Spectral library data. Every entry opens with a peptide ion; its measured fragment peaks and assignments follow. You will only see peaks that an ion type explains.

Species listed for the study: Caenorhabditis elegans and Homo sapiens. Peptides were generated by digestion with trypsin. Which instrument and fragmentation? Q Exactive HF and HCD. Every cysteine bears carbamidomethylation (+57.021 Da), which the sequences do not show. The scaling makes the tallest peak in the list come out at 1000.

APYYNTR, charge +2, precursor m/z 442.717
#1 (70.066, 1000) "imm P"
#2 (74.060, 105) "imm T"
#3 (136.076, 346) "imm Y"
#4 (141.102, 384) "a2"
#5 (169.097, 234) "b2"
#6 (175.119, 318) "y1"
#7 (216.098, 81) "NT internal"
#8 (233.129, 337) "PY-CO internal"
#9 (261.123, 124) "PY internal"
#10 (390.213, 125) "y3"
#11 (407.196, 237) "y6²⁺"
#12 (553.274, 491) "y4"
#13 (716.338, 653) "y5"
#14 (813.392, 72) "y6"
Chance of being right: 99%

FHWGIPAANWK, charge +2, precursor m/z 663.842
#1 (110.072, 350) "imm H"
#2 (120.081, 220) "imm F"
#3 (129.102, 155) "y1-H2O"
#4 (130.087, 98) "y1-NH3"
#5 (143.118, 58) "GI-CO internal"
#6 (147.113, 186) "y1"
#7 (159.091, 272) "imm W"
#8 (169.097, 74) "PA internal"
#9 (171.113, 96) "GI internal"
#10 (240.135, 66) "PAA internal"
#11 (257.139, 259) "a2"
#12 (285.134, 1000) "b2"
#13 (324.146, 84) "HW internal"
#14 (333.192, 102) "y2"
#15 (354.178, 124) "PAAN internal"
#16 (447.235, 96) "y3"
#17 (471.214, 158) "b3"
#18 (518.274, 63) "y4"
#19 (528.234, 62) "b4"
#20 (540.256, 62) "PAANW internal"
#21 (641.320, 73) "b5"
#22 (669.337, 69) "y6-NH3"
#23 (686.363, 373) "y6"
#24 (856.472, 97) "y8"
#25 (1042.547, 132) "y9"
Chance of being right: 99%

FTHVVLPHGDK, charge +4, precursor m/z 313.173
#1 (110.072, 217) "imm H"
#2 (120.081, 1000) "imm F"
#3 (129.102, 186) "y1-H2O"
#4 (130.086, 140) "y1-NH3"
#5 (147.113, 198) "y1"
#6 (167.093, 64) "HG-CO internal"
#7 (171.149, 86) "VV-CO internal"
#8 (195.088, 87) "HG internal"
#9 (199.144, 48) "VV internal"
#10 (234.124, 54) "b4-H2O²⁺"
#11 (235.120, 48) "PH internal"
#12 (239.114, 165) "TH internal"
#13 (277.140, 58) "y5²⁺"
#14 (310.213, 47) "VLP internal"
#15 (319.160, 90) "y3"
#16 (334.522, 70) "y9³⁺"
#17 (338.182, 93) "THV internal"
#18 (407.166, 43) "PHGD internal"
#19 (437.248, 45) "THVV internal"
#20 (456.221, 102) "y4"
#21 (553.271, 103) "y5"
#22 (666.357, 32) "y6"
Chance of being right: 99%

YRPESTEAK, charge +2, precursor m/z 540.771
#1 (84.045, 74) "imm E-H2O"
#2 (84.081, 635) "imm K-NH3"
#3 (101.108, 65) "imm K"
#4 (102.055, 280) "imm E"
#5 (129.103, 946) "y1-H2O"
#6 (130.086, 619) "y1-NH3"
#7 (136.076, 170) "imm Y"
#8 (147.113, 1000) "y1"
#9 (200.140, 154) "y2-H2O"
#10 (201.124, 51) "y2-NH3"
#11 (218.150, 955) "y2"
#12 (303.145, 477) "b2-NH3"
#13 (320.172, 271) "b2"
#14 (329.185, 104) "y3-H2O"
#15 (347.192, 47) "y3"
#16 (358.671, 87) "b6-H2O²⁺"
#17 (381.187, 67) "y7²⁺"
#18 (423.194, 71) "b7-H2O²⁺"
#19 (531.763, 85) "precursor-H2O²⁺"
#20 (535.272, 66) "y5"
#21 (546.268, 111) "b4"
#22 (633.295, 77) "b5"
#23 (706.351, 93) "a6"
#24 (716.335, 135) "b6-H2O"
#25 (734.347, 205) "b6"
#26 (761.369, 168) "y7"
#27 (835.396, 404) "a7"
#28 (863.391, 941) "b7"
#29 (906.435, 219) "a8"
#30 (934.426, 240) "b8"
Chance of being right: 99%

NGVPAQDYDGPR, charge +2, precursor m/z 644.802
#1 (101.071, 292) "imm Q"
#2 (136.076, 66) "imm Y"
#3 (141.102, 164) "PA-CO internal"
#4 (144.077, 128) "a2"
#5 (169.097, 214) "PA internal"
#6 (172.072, 905) "b2"
#7 (175.119, 161) "y1"
#8 (200.103, 56) "AQ internal"
#9 (243.147, 86) "a3"
#10 (253.130, 70) "b3-H2O"
#11 (254.114, 222) "b3-NH3"
#12 (271.140, 798) "b3"
#13 (297.156, 67) "PAQ internal"
#14 (329.193, 701) "y3"
#15 (412.182, 55) "PAQD internal"
#16 (509.733, 220) "y9²⁺"
#17 (607.285, 147) "y5"
#18 (722.311, 86) "y6"
#19 (850.370, 127) "y7"
#20 (921.408, 118) "y8"
#21 (1018.461, 1000) "y9"
Chance of being right: 99%